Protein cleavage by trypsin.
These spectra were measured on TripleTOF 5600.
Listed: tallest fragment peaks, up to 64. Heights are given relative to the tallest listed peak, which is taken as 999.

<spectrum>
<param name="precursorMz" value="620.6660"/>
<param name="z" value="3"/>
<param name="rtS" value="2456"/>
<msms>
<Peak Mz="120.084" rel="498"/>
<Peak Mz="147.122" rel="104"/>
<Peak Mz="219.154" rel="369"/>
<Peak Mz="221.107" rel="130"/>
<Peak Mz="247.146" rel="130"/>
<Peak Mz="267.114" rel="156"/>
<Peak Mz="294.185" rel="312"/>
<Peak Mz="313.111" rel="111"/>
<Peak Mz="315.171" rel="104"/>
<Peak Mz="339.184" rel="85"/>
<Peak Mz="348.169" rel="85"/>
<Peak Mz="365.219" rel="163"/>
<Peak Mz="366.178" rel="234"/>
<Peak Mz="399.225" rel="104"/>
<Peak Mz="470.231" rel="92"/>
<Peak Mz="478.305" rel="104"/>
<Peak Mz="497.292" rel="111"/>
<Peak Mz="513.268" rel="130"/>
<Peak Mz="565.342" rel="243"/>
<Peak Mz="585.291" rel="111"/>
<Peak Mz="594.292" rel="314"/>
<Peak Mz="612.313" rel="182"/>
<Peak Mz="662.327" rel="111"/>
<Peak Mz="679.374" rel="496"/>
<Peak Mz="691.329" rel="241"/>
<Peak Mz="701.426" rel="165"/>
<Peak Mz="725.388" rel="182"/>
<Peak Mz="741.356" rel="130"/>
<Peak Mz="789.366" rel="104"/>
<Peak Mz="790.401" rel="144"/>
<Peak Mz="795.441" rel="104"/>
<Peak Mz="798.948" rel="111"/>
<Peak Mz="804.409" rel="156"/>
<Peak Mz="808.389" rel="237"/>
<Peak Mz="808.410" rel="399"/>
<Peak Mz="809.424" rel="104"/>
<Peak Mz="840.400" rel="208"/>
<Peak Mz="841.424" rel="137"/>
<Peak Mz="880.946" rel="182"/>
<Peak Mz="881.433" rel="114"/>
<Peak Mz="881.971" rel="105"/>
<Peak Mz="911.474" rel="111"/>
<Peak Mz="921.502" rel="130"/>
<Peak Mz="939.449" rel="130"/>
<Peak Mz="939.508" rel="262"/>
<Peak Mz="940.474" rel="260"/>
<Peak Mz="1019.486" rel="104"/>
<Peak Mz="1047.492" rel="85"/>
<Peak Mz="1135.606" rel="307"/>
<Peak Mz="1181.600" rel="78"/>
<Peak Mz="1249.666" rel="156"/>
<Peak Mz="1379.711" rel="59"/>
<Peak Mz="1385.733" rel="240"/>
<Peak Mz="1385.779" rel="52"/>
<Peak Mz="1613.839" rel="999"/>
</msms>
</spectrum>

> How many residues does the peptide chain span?
The peptide has 16 residues.

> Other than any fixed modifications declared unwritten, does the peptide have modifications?
None.

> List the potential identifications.
VFVEHIDVLENSLAFK
P(correct): 0.99

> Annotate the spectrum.
  120.084 Imm-F
  247.146 b2+
  294.185 y2+
  348.169 int VEH-H2O
  365.219 y3+
  366.178 int VEH
  478.305 y4+
  565.342 y5+
  594.292 b5-H2O+
  612.313 b5+
  679.374 y6+
  725.388 b6+
  790.401 y7-H2O+
  808.410 y7+
  921.502 y8+
  939.508 b8+
  1135.606 y10+
  1181.600 b10+
  1385.733 y12+
  1613.839 y14+

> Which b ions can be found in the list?
b2, b5, b6, b8 and b10.

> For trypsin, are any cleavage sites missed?
None.